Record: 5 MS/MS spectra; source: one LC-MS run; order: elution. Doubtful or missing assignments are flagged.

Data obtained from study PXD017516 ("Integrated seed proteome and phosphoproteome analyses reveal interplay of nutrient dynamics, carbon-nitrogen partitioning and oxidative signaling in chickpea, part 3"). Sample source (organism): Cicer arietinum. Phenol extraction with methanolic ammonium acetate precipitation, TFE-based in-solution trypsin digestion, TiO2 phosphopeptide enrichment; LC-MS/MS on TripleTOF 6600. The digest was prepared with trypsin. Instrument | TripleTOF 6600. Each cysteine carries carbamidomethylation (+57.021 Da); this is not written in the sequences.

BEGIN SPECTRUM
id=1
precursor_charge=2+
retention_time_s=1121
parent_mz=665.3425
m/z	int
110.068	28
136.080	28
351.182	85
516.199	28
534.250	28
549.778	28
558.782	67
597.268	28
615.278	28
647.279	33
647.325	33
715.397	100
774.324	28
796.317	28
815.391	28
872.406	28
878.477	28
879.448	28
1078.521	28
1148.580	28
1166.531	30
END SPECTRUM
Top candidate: VNHTYPLSEAAK
Confidence: highly likely
Not ruled out: none close
Elemental formula: C59H92N16O19
Species: Cicer arietinum
Order not shown by the fragments: V1-N2, P6-K12
Assignments:
715.397: y7
878.477: y8
558.782: y10(2+)
351.182: b3
615.278: b5
549.778: y10-H2O(2+)
597.268: b5-H2O
1166.531: b11-NH3

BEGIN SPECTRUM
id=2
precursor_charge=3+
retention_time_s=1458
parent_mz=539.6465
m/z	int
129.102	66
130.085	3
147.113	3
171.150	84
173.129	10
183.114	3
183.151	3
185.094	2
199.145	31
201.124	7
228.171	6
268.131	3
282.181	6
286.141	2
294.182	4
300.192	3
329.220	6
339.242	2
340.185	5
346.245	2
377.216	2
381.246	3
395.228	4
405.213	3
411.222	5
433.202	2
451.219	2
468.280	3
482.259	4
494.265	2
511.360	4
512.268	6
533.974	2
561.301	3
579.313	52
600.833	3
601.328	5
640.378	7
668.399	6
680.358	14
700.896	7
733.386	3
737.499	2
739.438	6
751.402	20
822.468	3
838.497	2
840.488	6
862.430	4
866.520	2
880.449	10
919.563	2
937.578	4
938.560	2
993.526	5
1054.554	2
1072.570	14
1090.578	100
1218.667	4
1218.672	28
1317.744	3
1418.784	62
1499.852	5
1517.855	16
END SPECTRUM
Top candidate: VVTVKPIEATPSTFK
Confidence: almost certain
Not ruled out: none close
Elemental formula: C75H125N17O22
Species: Cicer arietinum
Order not shown by the fragments: none
Assignments:
147.113: y1
294.182: y2
395.228: y3
482.259: y4
579.313: y5
680.358: y6
751.402: y7
880.449: y8
993.526: y9
1090.578: y10
1218.672: y11
1317.744: y12
1418.784: y13
1517.855: y14
199.145: b2
300.192: b3
737.499: b7
866.520: b8
937.578: b9
129.102: y1-H2O
130.085: y1-NH3
377.216: y3-H2O
561.301: y5-H2O
733.386: y7-H2O
862.430: y8-H2O
1072.570: y10-H2O
600.833: y11-H2O(2+)
601.328: y11-NH3(2+)
700.896: y13-H2O(2+)
1499.852: y14-H2O
282.181: b3-H2O
381.246: b4-H2O
919.563: b9-H2O
171.150: a2
533.974: parent-NH3(3+)
173.129: internal VT-CO
183.114: internal VT-H2O
185.094: internal PS
201.124: internal VT
228.171: internal VK
268.131: internal TPS-H2O
286.141: internal TPS
329.220: internal TVK
339.242: internal KPI
340.185: internal PIE
411.222: internal PIEA
468.280: internal KPIE

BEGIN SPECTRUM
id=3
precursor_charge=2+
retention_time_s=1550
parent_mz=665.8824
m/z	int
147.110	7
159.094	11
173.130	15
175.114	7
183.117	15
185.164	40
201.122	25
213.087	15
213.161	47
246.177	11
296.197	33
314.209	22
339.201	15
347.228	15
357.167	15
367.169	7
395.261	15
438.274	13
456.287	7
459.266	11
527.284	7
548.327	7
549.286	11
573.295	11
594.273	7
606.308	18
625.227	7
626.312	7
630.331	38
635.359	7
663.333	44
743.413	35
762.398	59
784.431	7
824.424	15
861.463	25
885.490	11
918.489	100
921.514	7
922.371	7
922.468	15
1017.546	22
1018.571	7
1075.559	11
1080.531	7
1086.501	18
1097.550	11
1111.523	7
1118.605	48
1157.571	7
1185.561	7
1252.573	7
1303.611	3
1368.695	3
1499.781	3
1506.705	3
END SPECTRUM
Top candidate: IVTVGVVGGSDLSK
Confidence: almost certain
Not ruled out: none close
Elemental formula: C58H103N15O20
Species: Cicer arietinum
Order not shown by the fragments: I1-V2, S10-D11, L12-S13
Assignments:
147.110: y1
347.228: y3
549.286: y5
606.308: y6
663.333: y7
762.398: y8
861.463: y9
918.489: y10
1017.546: y11
1118.605: y12
213.161: b2
314.209: b3
296.197: b3-H2O
395.261: b4-H2O
185.164: a2
173.130: internal VT-CO
201.122: internal VT

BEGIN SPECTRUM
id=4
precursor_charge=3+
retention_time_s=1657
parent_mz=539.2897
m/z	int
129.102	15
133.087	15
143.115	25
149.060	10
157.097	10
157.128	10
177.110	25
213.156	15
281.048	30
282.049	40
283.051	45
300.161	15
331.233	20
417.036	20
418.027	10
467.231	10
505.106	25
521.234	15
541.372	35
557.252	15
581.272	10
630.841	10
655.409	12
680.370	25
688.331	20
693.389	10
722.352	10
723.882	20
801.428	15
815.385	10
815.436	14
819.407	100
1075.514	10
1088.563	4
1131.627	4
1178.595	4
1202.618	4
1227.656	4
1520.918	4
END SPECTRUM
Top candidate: MKELEGLCNPIIAK
Confidence: highly likely
Not ruled out: none close
Elemental formula: C70H122N18O21S2
Species: Cicer arietinum
Order not shown by the fragments: M1-E3, L4-G6, P10-I11, I12-K14
Assignments:
331.233: y3
541.372: y5
655.409: y6
815.436: y7
1227.656: y11
688.331: b6
801.428: b7
129.102: y1-H2O

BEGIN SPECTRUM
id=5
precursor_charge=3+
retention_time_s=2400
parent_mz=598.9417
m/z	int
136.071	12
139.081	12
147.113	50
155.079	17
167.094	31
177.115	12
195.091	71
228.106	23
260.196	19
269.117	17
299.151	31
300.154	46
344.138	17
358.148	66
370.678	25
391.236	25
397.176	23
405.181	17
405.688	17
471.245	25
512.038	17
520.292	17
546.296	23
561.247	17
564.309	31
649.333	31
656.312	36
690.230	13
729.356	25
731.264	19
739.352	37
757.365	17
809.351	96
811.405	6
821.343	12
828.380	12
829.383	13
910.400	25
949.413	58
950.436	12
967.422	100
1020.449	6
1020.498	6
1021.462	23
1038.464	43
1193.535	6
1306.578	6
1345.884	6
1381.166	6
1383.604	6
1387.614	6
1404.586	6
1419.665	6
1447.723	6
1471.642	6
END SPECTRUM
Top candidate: GHYLNATAGTCEEMIK
Confidence: more likely than not
Not ruled out: GHYLNATAGTCEEMLK (less likely)
These differ only by I and L, which have the same mass.
Assignments (top candidate):
147.113: y1
260.196: y2
391.236: y3
649.333: y5
809.351: y6
405.181: y6(2+)
910.400: y7
967.422: y8
1038.464: y9
195.091: b2
358.148: b3
656.312: b6
757.365: b7
1404.586: b13
949.413: y8-H2O
1020.449: y9-H2O
561.247: y10-H2O(2+)
1193.535: y11-NH3
1306.578: y12-H2O
1419.665: y13-H2O
739.352: b7-H2O
370.678: b7-NH3(2+)
167.094: a2